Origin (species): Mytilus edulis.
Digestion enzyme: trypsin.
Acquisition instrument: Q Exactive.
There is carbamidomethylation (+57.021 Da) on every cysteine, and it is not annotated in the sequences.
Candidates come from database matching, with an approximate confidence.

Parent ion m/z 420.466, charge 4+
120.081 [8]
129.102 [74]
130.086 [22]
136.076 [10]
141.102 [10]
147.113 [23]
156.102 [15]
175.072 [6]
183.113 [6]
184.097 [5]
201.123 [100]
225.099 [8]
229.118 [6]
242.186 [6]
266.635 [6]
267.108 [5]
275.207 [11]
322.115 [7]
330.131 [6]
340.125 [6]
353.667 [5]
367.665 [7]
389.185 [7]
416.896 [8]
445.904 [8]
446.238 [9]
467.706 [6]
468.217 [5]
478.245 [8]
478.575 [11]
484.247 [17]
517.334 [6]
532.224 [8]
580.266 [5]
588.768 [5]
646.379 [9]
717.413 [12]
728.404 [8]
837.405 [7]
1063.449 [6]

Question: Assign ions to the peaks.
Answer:
y1-H2O: 129.10
y1-NH3: 130.09
y1: 147.11
a2: 201.12
SH internal: 225.10
b2: 229.12
LK internal: 242.19
EH internal: 267.11
y2: 275.21
DSH-H2O internal: 322.12
AEE internal: 330.13
DSH internal: 340.13
y10+++: 416.90
y11+++: 445.90
y11+++ isotope: 446.24
DSHK internal: 468.22
y12+++: 484.25
y4: 517.33
y5: 646.38
y6: 717.41

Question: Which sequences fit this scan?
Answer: DIDSHKEHAEELKK
Probability correct: 99%

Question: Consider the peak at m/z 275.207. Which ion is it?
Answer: Peak at m/z 275.207, assigned y2: the last 2 residues (KK), charge 1+.

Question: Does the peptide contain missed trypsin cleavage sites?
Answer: 2; cleavage was missed after K6 and K13.